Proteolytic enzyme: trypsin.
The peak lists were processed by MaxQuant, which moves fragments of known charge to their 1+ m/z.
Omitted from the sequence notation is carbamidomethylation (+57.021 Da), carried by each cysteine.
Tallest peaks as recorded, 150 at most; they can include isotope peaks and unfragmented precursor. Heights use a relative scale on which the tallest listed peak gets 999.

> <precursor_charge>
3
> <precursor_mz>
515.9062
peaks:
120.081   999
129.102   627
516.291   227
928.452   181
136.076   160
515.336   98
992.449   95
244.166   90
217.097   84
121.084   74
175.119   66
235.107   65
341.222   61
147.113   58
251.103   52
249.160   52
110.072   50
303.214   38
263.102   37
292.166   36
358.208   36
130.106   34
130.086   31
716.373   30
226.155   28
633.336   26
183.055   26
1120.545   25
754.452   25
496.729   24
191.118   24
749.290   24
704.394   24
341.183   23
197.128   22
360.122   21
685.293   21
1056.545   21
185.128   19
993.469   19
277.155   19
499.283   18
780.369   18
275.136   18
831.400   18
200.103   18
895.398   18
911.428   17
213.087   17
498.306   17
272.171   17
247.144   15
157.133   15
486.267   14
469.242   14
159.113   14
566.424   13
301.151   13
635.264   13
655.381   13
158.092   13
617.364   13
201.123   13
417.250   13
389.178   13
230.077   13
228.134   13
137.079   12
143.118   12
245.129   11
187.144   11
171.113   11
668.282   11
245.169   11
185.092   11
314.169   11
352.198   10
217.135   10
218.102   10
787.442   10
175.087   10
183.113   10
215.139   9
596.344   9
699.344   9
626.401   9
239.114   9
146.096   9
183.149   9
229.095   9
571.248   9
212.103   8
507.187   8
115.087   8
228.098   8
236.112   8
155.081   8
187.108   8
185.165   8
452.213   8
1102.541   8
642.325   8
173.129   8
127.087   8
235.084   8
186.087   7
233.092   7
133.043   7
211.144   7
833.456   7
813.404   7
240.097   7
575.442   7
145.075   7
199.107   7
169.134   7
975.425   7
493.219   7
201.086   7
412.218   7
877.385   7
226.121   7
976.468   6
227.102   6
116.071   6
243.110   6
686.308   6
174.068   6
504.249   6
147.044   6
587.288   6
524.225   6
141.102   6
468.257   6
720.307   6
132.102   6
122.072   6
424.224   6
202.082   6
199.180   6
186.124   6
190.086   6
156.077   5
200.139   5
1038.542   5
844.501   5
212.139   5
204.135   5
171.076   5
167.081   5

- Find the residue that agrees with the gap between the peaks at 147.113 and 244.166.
  Peak-to-peak difference 97.053; matches proline (P), residue mass 97.053.

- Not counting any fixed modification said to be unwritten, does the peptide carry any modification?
  Yes (oxidation on M7).

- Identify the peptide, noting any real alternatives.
  FDYKPDM(+15.99)FQNPK (prob. 99%)

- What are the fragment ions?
  120.081 is imm(F), 121.084 is imm(F) isotope, 129.102 is y1-H2O, 130.086 is y1-NH3, 130.106 is y1-H2O isotope, 136.076 is imm(Y), 137.079 is imm(Y) isotope, 147.113 is y1, 185.092 is internal PD-CO, 212.103 is internal NP, 213.087 is internal PD, 226.155 is y2-H2O, 235.107 is a2, 236.112 is a2 isotope, 243.110 is internal QN, 244.166 is y2, 245.169 is y2 isotope, 263.102 is b2, 292.166 is internal YK, 341.183 is y3-NH3, 358.208 is y3, 360.122 is internal PDM(+15.99), 468.257 is y4-H2O, 469.242 is y4-NH3, 486.267 is y4, 496.729 is y8++, 504.249 is internal DYKP, 507.187 is internal PDM(+15.99)F, 633.336 is y5, 716.373 is y6-CH4SO, 749.290 is internal PDM(+15.99)FQN, 780.369 is y6, 831.400 is y7-CH4SO, 877.385 is y7-H2O, 895.398 is y7, 928.452 is y8-CH4SO, 975.425 is y8-NH3, 992.449 is y8, 1056.545 is y9-CH4SO, 1102.541 is y9-H2O, 1120.545 is y9

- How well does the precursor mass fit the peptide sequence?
  A theoretical m/z of 515.9063 puts the error at -0.1 ppm.

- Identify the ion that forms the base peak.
  The peak at m/z 120.081 belongs to imm(F), i.e. the immonium ion of phenylalanine.

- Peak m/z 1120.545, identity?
  m/z 1120.545 is due to y9, that is, the last 9 residues (KPDMFQNPK), charge 1+.